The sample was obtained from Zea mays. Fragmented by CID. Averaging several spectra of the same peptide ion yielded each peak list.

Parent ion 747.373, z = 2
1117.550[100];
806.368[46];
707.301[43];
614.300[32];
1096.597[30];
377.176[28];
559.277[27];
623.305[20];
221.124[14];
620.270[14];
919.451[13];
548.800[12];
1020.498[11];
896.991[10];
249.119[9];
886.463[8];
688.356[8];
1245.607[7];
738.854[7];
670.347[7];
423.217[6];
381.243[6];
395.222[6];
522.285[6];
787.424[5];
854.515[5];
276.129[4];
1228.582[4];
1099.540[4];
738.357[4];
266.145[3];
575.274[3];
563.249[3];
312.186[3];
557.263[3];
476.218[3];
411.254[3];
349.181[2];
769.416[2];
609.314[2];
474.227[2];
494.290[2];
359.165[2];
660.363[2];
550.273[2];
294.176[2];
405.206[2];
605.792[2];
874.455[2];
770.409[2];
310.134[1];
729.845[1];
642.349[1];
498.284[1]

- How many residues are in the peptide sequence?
  13 residues long.

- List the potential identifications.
  #1 TFQPTIVSGSWDR (99%)

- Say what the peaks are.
  a2 = 221.124 | b2 = 249.119 | FQ internal = 276.129 | PTI-H2O internal = 294.176 | PTI internal = 312.186 | a3 = 349.181 | b3-H2O = 359.165 | b3 = 377.176 | PTIV internal = 411.254 | b4 = 474.227 | y3 = 476.218 | PTIVS internal = 498.284 | y10-H2O++ = 550.273 | b5-H2O = 557.263 | y10++ = 559.277 | y4 = 563.249 | b5 = 575.274 | y11-H2O++ = 614.300 | y5 = 620.270 | y11++ = 623.305 | a6 = 660.363 | b6-H2O = 670.347 | b6 = 688.356 | y6 = 707.301 | precursor-H2O++ = 738.357 | precursor-NH3++ = 738.854 | b7-H2O = 769.416 | b7-H2O isotope = 770.409 | b7 = 787.424 | y7 = 806.368 | b8 = 874.455 | y8 = 919.451 | y9 = 1020.498 | y10-H2O = 1099.540 | y10 = 1117.550 | y11-NH3 = 1228.582 | y11 = 1245.607

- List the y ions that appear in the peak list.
  y3, y4, y5, y6, y7, y8, y9, y10 and y11.